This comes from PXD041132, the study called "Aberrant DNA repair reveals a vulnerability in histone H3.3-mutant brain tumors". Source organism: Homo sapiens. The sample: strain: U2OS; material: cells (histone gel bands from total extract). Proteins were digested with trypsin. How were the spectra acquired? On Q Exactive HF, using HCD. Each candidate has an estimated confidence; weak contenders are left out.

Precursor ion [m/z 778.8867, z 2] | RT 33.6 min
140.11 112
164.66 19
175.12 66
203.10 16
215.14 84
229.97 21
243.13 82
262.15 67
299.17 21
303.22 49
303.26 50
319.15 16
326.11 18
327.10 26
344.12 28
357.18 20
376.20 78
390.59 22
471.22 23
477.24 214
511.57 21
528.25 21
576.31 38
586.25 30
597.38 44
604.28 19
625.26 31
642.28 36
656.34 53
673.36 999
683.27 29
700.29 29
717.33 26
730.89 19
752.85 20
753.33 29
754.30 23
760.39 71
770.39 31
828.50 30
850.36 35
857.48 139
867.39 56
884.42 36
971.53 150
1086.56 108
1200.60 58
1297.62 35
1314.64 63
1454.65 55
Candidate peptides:
1. LENNDNK[+56.0262]PVTNSR	strong
Modifications: propionylation on K7
Formula: C63H105N21O25
Bond coverage: 11 of 12
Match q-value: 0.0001
Observed mass: 1555.759 Da
Order not fixed by the main ion series: L1-E2
Identified fragments:
  175.12 y(1)
  262.15 y(2)
  376.20 y(3)
  477.24 y(4)
  576.31 y(5)
  673.36 y(6)
  857.48 y(7)
  971.53 y(8)
  1086.56 y(9)
  1200.60 y(10)
  1314.64 y(11)
  243.13 b(2)
  357.18 b(3)
  471.22 b(4)
  586.25 b(5)
  700.29 b(6)
  884.42 b(7)
  656.34 y(6)-NH3
  1297.62 y(11)-NH3
  683.27 b(6)-NH3
  867.39 b(7)-NH3
  215.14 a(2)
  299.17 int. NK[+56.0262]
  344.12 int. NND